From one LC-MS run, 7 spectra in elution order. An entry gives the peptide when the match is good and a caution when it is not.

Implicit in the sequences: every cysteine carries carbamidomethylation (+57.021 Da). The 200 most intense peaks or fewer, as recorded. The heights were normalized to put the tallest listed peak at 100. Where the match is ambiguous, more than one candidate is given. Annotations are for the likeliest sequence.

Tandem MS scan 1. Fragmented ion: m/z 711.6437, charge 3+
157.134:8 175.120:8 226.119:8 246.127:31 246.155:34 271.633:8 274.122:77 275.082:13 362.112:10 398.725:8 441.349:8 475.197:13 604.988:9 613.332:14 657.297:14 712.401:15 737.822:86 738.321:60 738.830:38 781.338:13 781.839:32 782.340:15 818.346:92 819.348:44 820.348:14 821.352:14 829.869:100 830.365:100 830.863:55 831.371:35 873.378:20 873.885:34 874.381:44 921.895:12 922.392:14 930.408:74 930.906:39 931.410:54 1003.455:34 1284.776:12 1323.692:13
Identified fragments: 175.120 [y1 +R], 246.155 [y2 +A], 818.346 [y7], 1003.455 [y9 +GK], 737.822 [y13 2+], 781.338 [y14 2+ +S], 829.869 [y15 2+ +P], 873.378 [y16 2+ +S], 930.408 [y17 2+ +N], 274.122 [b2 +LC], 475.197 [b4 +NS], 821.352 [y15-NH3 2+], 921.895 [y17-NH3 2+], 246.127 [a2], 226.119 [internal PQ], 275.082 [internal CN], 362.112 [internal CNS], 738.321 [y13 2+ isotope], 819.348 [y7 isotope], 820.348 [y7 2nd isotope], 830.365 [y15 2+ isotope], 830.863 [y15 2+ 2nd isotope], 831.371 [y15 2+ 3rd isotope], 873.885 [y16 2+ isotope], 874.381 [y16 2+ 2nd isotope], 922.392 [y17-NH3 2+ isotope], 930.906 [y17 2+ isotope], 931.410 [y17 2+ 2nd isotope]
Top hit: LCNSPSPQMN[+0.9840]GKPCEGEAR, good, 90%; alternatively LCNSPSPQ[+0.9840]MNGKPCEGEAR, speculative, 10%
Localization is not certain.
Mods: deamidation on N10
Bond coverage: 9 of 18
Observed mass: 2131.909 Da

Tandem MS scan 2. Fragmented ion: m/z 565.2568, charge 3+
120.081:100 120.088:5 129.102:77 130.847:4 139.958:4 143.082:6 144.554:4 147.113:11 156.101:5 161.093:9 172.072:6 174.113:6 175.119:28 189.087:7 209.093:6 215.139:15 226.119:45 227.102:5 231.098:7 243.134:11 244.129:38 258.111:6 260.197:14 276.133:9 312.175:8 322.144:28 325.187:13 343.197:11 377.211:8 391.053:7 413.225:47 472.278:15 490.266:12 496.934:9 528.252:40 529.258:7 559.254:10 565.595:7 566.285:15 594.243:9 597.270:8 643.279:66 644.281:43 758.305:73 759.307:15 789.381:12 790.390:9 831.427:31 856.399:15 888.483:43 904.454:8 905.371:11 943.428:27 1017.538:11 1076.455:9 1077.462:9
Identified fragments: 175.119 [y1 +R], 312.175 [y2 +H], 413.225 [y3 +T], 528.252 [y4 +D], 643.279 [y5 +N[+0.9840]], 322.144 [y5 2+], 758.305 [y6 +D], 905.371 [y7 +F], 244.129 [b2 +DK], 343.197 [b3 +V], 490.266 [b4 +F], 789.381 [b7 +QGN], 594.243 [y10-NH3 2+], 226.119 [b2-H2O], 227.102 [b2-NH3], 325.187 [b3-H2O], 559.254 [precursor-H2O 3+], 172.072 [internal GN], 276.133 [internal FQ], 120.081 [immonium F], 529.258 [y4 isotope], 644.281 [y5 isotope], 759.307 [y6 isotope], 790.390 [b7 isotope]
Top hit: DKVFQGNFDN[+0.9840]DTHR, firm, 99%
Mods: deamidation on N10
Bond coverage: 10 of 13
Observed mass: 1692.749 Da

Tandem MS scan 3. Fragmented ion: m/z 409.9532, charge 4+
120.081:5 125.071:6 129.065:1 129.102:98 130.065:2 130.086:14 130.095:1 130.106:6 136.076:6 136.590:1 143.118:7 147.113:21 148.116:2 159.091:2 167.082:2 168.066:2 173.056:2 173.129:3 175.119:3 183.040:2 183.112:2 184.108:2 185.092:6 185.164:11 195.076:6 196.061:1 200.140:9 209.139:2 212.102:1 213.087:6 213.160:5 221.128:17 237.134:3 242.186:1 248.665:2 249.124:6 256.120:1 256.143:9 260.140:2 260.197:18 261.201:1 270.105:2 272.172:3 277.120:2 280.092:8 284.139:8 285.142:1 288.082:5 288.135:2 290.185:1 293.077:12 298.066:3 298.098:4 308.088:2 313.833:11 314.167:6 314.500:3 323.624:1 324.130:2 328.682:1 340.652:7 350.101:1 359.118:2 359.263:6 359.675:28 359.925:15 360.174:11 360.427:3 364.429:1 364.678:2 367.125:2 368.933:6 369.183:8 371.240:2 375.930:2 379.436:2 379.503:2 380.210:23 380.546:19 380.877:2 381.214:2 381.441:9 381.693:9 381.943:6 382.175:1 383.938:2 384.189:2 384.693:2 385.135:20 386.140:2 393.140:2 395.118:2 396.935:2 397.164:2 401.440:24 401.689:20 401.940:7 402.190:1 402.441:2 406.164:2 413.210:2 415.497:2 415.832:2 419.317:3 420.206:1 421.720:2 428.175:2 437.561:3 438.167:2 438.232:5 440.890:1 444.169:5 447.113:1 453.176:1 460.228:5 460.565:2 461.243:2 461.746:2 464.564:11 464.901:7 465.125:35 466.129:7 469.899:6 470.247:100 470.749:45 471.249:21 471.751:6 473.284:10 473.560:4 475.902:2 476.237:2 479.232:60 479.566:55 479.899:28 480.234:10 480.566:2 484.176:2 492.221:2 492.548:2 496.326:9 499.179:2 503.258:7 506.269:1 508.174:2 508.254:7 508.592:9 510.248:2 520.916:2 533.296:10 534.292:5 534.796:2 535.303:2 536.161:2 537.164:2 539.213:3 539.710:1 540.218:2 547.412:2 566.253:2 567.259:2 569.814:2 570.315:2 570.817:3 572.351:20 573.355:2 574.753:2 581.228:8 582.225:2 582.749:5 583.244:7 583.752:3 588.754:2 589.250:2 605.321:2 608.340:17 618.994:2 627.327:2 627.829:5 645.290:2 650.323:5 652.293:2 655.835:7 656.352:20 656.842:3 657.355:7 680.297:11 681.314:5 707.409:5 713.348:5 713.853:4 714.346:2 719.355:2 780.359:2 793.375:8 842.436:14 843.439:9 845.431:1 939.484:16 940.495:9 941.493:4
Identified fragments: 147.113 [y1 +K], 260.197 [y2 +L], 359.263 [y3 +V], 496.326 [y4 +H], 248.665 [y4 2+], 656.352 [y5 +C], 328.682 [y5 2+], 842.436 [y6 +W], 421.720 [y6 2+], 939.484 [y7 +P], 470.247 [y7 2+], 313.833 [y7 3+], 534.292 [y8 2+ +K], 569.814 [y9 2+ +A], 380.210 [y9 3+], 627.327 [y10 2+ +D], 655.835 [y11 2+ +G], 437.561 [y11 3+], 713.348 [y12 2+ +D], 475.902 [y12 3+], 508.254 [y13 3+ +P], 381.441 [y13 4+], 212.102 [b2 +NP], 499.179 [b5 +DGD], 129.102 [y1-H2O], 130.086 [y1-NH3], 242.186 [y2-H2O], 413.210 [y6-NH3 2+], 195.076 [b2-NH3], 367.125 [b4-NH3], 680.297 [b7-H2O], 340.652 [b7-H2O 2+], 184.108 [a2], 288.082 [internal DGD], 359.118 [internal DGDA], 385.135 [internal PDGD], 397.164 [internal CHV], 444.169 [internal PWC], 484.176 [internal WCH], 510.248 [internal CHVL], 581.228 [internal PWCH], 583.244 [internal WCHV], 793.375 [internal PWCHVL], 159.091 [immonium W], 148.116 [y1 isotope], 261.201 [y2 isotope], 314.167 [y7 3+ isotope], 314.500 [y7 3+ 2nd isotope], 380.546 [y9 3+ isotope], 380.877 [y9 3+ 2nd isotope], 381.214 [y9 3+ 3rd isotope], 381.693 [y13 4+ isotope], 381.943 [y13 4+ 2nd isotope], 386.140 [internal PDGD isotope], 470.749 [y7 2+ isotope], 471.249 [y7 2+ 2nd isotope], 471.751 [y7 2+ 3rd isotope], 476.237 [y12 3+ isotope], 508.592 [y13 3+ isotope], 534.796 [y8 2+ isotope], 535.303 [y8 2+ 2nd isotope], 570.315 [y9 2+ isotope], 570.817 [y9 2+ 2nd isotope], 657.355 [y5 isotope], 713.853 [y12 2+ isotope], 843.439 [y6 isotope], 940.495 [y7 isotope], 941.493 [y7 2nd isotope]
Top hit: NPDGDAKPWCHVLK, firm, 99%
Mods: only the fixed ones
Bond coverage: 13 of 13
Observed mass: 1635.784 Da

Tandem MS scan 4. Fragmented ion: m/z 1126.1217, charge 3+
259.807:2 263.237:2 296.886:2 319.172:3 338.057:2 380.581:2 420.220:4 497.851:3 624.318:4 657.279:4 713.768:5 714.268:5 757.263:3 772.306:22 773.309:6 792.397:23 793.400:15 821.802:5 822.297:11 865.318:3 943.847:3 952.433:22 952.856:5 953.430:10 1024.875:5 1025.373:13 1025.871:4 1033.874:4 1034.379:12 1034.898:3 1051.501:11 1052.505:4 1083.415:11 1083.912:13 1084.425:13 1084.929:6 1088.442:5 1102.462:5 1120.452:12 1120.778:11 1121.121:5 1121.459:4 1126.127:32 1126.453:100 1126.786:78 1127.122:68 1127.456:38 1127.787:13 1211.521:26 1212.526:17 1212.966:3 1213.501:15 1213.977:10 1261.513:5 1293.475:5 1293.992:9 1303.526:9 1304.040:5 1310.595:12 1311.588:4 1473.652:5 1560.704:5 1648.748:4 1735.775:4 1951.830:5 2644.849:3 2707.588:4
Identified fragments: 319.172 [y3 +GSR], 420.220 [y4 +T], 624.318 [y6 +GF], 792.397 [y8 +PA], 952.433 [y9 +C], 1051.501 [y10 +V], 1211.521 [y11 +C], 1310.595 [y12 +V], 1473.652 [y13 +Y], 1560.704 [y14 +S], 657.279 [b5], 772.306 [b6 +N[+0.9840]], 713.768 [b12 2+], 821.802 [b14 2+ +SE], 865.318 [b15 2+ +S], 1033.874 [b18 2+ +SSY], 1083.415 [b19 2+ +V], 1212.966 [b21 2+ +CV], 1293.475 [b11-H2O], 943.847 [b17-NH3 2+], 1024.875 [b18-H2O 2+], 1025.373 [b18-NH3 2+], 1120.452 [precursor-NH3 3+], 1126.127 [precursor 3+], 714.268 [b12 2+ isotope], 773.309 [b6 isotope], 793.400 [y8 isotope], 953.430 [y9 isotope], 1025.871 [b18-NH3 2+ isotope], 1052.505 [y10 isotope], 1083.912 [b19 2+ isotope], 1120.778 [precursor-NH3 3+ isotope], 1121.121 [precursor-NH3 3+ 2nd isotope], 1121.459 [precursor-NH3 3+ 3rd isotope], 1126.453 [precursor 3+ isotope], 1126.786 [precursor 3+ 2nd isotope], 1127.122 [precursor 3+ 3rd isotope], 1212.526 [y11 isotope], 1311.588 [y12 isotope]
Top hit: DRPCQN[+0.9840]GGQCHDSESSSYVCVCPAGFTGSR, good, 95%
Mods: deamidation on N6
Bond coverage: 15 of 29
Observed mass: 3375.343 Da

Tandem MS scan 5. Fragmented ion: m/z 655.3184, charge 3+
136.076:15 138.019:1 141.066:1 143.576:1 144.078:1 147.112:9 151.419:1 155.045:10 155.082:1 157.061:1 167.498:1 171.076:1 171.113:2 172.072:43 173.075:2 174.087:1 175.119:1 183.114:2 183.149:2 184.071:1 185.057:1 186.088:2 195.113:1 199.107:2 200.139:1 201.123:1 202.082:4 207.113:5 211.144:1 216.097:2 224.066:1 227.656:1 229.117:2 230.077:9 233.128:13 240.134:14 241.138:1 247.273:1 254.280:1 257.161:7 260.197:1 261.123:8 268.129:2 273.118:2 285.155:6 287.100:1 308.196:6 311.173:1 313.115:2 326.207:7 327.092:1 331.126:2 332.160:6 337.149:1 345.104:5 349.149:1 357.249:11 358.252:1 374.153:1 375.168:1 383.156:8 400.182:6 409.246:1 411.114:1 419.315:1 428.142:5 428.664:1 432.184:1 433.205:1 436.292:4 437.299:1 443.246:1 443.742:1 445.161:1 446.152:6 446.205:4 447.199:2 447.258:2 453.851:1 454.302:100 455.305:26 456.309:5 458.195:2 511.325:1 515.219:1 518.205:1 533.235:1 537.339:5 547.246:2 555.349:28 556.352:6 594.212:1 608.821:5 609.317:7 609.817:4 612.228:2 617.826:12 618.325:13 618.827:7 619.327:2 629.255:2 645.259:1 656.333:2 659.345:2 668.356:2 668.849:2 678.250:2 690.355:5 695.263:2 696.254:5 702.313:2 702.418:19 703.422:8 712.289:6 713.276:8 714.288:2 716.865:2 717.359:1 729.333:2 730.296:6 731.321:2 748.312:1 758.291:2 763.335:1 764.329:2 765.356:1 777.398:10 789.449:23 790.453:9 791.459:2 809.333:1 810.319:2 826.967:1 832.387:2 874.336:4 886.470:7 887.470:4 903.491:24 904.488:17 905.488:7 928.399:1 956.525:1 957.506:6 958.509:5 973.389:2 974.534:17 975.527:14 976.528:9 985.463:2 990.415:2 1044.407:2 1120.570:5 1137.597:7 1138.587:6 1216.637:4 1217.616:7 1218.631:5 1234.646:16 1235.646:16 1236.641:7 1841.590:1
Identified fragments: 147.112 [y1 +K], 260.197 [y2 +I], 357.249 [y3 +P], 454.302 [y4 +P], 227.656 [y4 2+], 555.349 [y5 +T], 702.418 [y6 +F], 789.449 [y7 +S], 903.491 [y8 +N], 974.534 [y9 +A], 1137.597 [y10 +Y], 1234.646 [y11 +P], 617.826 [y11 2+], 668.356 [y12 2+ +T], 172.072 [b2 +GN], 285.155 [b3 +I], 400.182 [b4 +D], 629.255 [b6 +N[+0.9840]N], 730.296 [b7 +T], 990.415 [b9 +PY], 436.292 [y4-H2O], 537.339 [y5-H2O], 886.470 [y8-NH3], 443.246 [y8-H2O 2+], 956.525 [y9-H2O], 957.506 [y9-NH3], 1120.570 [y10-NH3], 1216.637 [y11-H2O], 1217.616 [y11-NH3], 608.821 [y11-H2O 2+], 609.317 [y11-NH3 2+], 659.345 [y12-H2O 2+], 716.865 [y13-NH3 2+], 155.045 [b2-NH3], 268.129 [b3-NH3], 383.156 [b4-NH3], 612.228 [b6-NH3], 712.289 [b7-H2O], 713.276 [b7-NH3], 810.319 [b8-NH3], 973.389 [b9-NH3], 144.078 [a2], 257.161 [a3], 171.113 [internal TP-CO], 174.087 [internal NS-CO], 183.149 [internal PI-CO], 184.071 [internal NS-H2O], 186.088 [internal AN], 195.113 [internal PP], 199.107 [internal TP], 201.123 [internal ID-CO], 202.082 [internal NS], 211.144 [internal PI], 216.097 [internal NT], 229.117 [internal ID], 230.077 [internal N[+0.9840]N], 233.128 [internal PY-CO], 261.123 [internal PY], 273.118 [internal ANS], 308.196 [internal PPI], 313.115 [internal N[+0.9840]NT-H2O], 331.126 [internal N[+0.9840]NT], 332.160 [internal PYA], 345.104 [internal DN[+0.9840]N], 349.149 [internal YAN], 409.246 [internal TPPI], 433.205 [internal TPYA], 446.152 [internal DN[+0.9840]NT], 446.205 [internal PYAN], 533.235 [internal PYANS], 136.076 [immonium Y], 173.075 [b2 isotope], 358.252 [y3 isotope], 437.299 [y4-H2O isotope], 455.305 [y4 isotope], 456.309 [y4 2nd isotope], 556.352 [y5 isotope], 609.817 [y11-NH3 2+ isotope], 618.325 [y11 2+ isotope], 618.827 [y11 2+ 2nd isotope], 619.327 [y11 2+ 3rd isotope], 703.422 [y6 isotope], 790.453 [y7 isotope], 791.459 [y7 2nd isotope], 887.470 [y8-NH3 isotope], 904.488 [y8 isotope], 905.488 [y8 2nd isotope], 958.509 [y9-NH3 isotope], 1235.646 [y11 isotope], 1236.641 [y11 2nd isotope]
Top hit: GNIDN[+0.9840]NTPYANSFTPPIK, fair, 65%; alternatively GNIDNN[+0.9840]TPYANSFTPPIK, speculative, 30%
Localization is not certain.
Observed mass: 1962.933 Da

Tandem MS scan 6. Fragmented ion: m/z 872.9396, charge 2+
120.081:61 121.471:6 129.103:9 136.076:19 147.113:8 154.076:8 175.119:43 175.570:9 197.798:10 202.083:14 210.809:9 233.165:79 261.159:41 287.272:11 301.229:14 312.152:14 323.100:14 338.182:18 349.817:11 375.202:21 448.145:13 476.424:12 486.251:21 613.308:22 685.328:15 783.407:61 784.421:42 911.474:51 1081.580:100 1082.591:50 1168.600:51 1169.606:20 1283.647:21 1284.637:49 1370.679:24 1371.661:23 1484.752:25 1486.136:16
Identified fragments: 175.119 [y1 +R], 338.182 [y2 +Y], 613.308 [y4 +QF], 783.407 [y6 +GL], 911.474 [y7 +Q], 1081.580 [y9 +GL], 1168.600 [y10 +S], 1283.647 [y11 +N[+0.9840]], 1370.679 [y12 +S], 261.159 [b2 +FL], 375.202 [b3 +N], 233.165 [a2], 202.083 [internal NS], 120.081 [immonium F], 136.076 [immonium Y], 1082.591 [y9 isotope], 1169.606 [y10 isotope]
Top hit: FLNSN[+0.9840]SGLQGLQFYR, firm, 99%
Mods: deamidation on N5
Bond coverage: 10 of 14
Observed mass: 1743.865 Da

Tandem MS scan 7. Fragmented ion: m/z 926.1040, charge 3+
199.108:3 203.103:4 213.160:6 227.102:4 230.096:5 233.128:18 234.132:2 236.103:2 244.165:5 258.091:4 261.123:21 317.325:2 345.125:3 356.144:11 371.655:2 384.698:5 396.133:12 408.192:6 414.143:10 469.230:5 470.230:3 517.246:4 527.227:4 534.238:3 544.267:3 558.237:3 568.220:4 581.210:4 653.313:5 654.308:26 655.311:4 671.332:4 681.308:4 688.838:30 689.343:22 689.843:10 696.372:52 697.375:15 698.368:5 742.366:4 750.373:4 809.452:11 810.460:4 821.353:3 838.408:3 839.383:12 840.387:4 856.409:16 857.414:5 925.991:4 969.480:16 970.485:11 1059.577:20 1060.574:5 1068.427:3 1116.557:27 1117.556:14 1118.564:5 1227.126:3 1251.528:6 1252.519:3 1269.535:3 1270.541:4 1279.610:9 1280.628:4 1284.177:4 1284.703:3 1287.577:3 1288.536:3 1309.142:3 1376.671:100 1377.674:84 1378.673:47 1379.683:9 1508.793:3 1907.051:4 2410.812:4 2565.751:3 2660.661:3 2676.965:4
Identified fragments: 696.372 [y6], 809.452 [y7 +L], 969.480 [y8 +C], 1116.557 [y9 +F], 1279.610 [y10 +Y], 1376.671 [y11 +P], 688.838 [y11 2+], 203.103 [b2 +TT], 558.237 [b5 +PEE], 671.332 [b6 +I], 742.366 [b7 +A], 856.409 [b8 +N], 1287.577 [b12], 653.313 [b6-H2O], 838.408 [b8-H2O], 839.383 [b8-NH3], 1269.535 [b12-H2O], 1270.541 [b12-NH3], 199.108 [internal TP], 227.102 [internal PE], 230.096 [internal PC-CO], 233.128 [internal PY-CO], 258.091 [internal PC], 261.123 [internal PY], 345.125 [internal PCS], 356.144 [internal PEE], 408.192 [internal PYF], 469.230 [internal PEEI], 568.220 [internal PYFC], 654.308 [internal PEEIAN], 681.308 [internal PYFCL], 234.132 [internal PY-CO isotope], 470.230 [internal PEEI isotope], 655.311 [internal PEEIAN isotope], 689.343 [y11 2+ isotope], 689.843 [y11 2+ 2nd isotope], 697.375 [y6 isotope], 810.460 [y7 isotope], 840.387 [b8-NH3 isotope], 857.414 [b8 isotope], 970.485 [y8 isotope], 1117.556 [y9 isotope], 1118.564 [y9 2nd isotope], 1377.674 [y11 isotope], 1378.673 [y11 2nd isotope], 1379.683 [y11 3rd isotope]
Top hit: TTPEEIANPCSSIPYFCLPTFGFK, firm, 99%
Mods: only the fixed ones
Bond coverage: 12 of 23
Observed mass: 2775.290 Da

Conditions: The sample derives from Homo sapiens. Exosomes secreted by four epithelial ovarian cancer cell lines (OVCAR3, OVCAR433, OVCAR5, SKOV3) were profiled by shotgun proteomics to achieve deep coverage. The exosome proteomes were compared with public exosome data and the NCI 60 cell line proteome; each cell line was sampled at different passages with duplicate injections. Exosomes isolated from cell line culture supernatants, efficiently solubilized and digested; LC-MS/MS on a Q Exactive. Sample details: strain: OVCAR433; material: exosomes from cell culture; health: epithelial ovarian cancer; method: Q Exactive LC-MS/MS. The digest was prepared with trypsin. Method used for fragmentation: HCD.